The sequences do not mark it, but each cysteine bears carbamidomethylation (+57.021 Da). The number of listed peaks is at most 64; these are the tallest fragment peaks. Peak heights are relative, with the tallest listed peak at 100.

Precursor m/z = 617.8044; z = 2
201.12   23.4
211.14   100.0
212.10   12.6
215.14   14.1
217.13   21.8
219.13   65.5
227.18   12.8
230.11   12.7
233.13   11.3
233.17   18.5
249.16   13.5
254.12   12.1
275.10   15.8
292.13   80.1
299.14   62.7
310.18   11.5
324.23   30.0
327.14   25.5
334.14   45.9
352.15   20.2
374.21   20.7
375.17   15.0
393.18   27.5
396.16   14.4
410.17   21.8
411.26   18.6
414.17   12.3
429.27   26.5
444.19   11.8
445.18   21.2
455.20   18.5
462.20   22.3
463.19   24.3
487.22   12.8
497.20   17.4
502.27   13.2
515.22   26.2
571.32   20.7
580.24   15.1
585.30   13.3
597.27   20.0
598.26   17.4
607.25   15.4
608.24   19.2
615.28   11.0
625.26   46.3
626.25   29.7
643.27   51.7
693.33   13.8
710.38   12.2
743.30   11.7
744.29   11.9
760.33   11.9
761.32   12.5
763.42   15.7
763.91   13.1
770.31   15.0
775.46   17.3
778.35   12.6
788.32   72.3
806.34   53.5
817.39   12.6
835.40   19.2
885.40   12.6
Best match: YQTSYYPLLS, probability 99%
Mods: none | Calculated monoisotopic mass: 1233.5918 Da | Mass error: +2.0 ppm | Share of listed intensity explained: 48% | Backbone bonds with an ion: 5 of 9 | Source protein: Arylphorin (LOC113516268, Q24995) | Order not fixed by the main ion series: Y1-Q2, S4-Y5, P7-L8, L9-S10
Peak identities: 219.13 [y2]; 429.27 [y4]; 292.13 [b2]; 393.18 [b3]; 643.27 [b5]; 806.34 [b6]; 201.12 [y2-H2O]; 411.26 [y4-H2O]; 275.10 [b2-NH3]; 375.17 [b3-H2O]; 462.20 [b4-H2O]; 463.19 [b4-NH3]; 625.26 [b5-H2O]; 788.32 [b6-H2O]; 615.28 [a5]; 324.23 [internal-PLL]; 334.14 [internal-TSY-H2O]; 352.15 [internal-TSY]; 374.21 [internal-YPL]; 396.16 [internal-SYY-H2O]; 414.17 [internal-SYY]; 515.22 [internal-TSYY]

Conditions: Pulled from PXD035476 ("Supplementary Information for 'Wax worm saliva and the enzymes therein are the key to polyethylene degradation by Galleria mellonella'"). Taxon: Galleria mellonella. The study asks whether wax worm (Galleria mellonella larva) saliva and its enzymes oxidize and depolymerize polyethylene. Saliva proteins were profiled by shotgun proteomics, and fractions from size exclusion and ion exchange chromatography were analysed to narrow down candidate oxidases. Sample details: material: saliva; time: larva; medium: beeswax. Proteolysis was carried out with trypsin. The measurements were made on Q Exactive HF.